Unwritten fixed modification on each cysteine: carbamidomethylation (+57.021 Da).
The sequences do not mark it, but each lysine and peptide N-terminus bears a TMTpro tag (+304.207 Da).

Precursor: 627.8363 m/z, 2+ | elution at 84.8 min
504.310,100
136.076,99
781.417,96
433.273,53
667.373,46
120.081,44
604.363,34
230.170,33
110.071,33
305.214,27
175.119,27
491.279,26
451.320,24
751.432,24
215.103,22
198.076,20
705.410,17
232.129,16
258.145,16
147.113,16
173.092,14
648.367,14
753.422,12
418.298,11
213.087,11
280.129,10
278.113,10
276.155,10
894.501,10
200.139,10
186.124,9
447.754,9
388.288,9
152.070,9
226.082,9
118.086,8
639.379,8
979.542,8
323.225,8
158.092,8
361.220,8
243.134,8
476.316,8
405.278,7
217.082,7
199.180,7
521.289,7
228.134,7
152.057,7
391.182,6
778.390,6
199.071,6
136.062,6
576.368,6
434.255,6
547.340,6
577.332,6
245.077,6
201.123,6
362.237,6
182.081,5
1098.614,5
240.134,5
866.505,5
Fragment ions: {"y1 +V": 118.086, "y2 +N": 232.129, "b1 +Q": 433.273, "b2 +A": 504.310, "b3 +Y": 667.373, "b4 +N": 781.417, "b5 +L": 894.501, "y2-NH3": 215.103, "a1": 405.278, "a2": 476.316, "a3": 639.379, "a4": 753.422, "a5": 866.505, "internal NL-CO": 200.139, "internal NL": 228.134, "internal LE": 243.134, "internal YN": 278.113, "Imm-Y": 136.076, "cleaved tag": 305.214}
Plausible peptides:
1. QAYNLENV, high, 99%
Chemical formula: C49[13C]7H88N12[15N]2O18
Theoretical neutral mass: 1253.6577 Da
Precursor error: +0.3 ppm
Bond coverage: 7 of 7
Protein: Protein polybromo-1 (PBRM1, Q86U86)

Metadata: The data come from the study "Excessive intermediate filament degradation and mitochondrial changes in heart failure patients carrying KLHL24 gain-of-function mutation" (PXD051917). Sample organism: Homo sapiens. Proteins were proteolysed with trypsin. These are HCD spectra acquired on Orbitrap Exploris 480.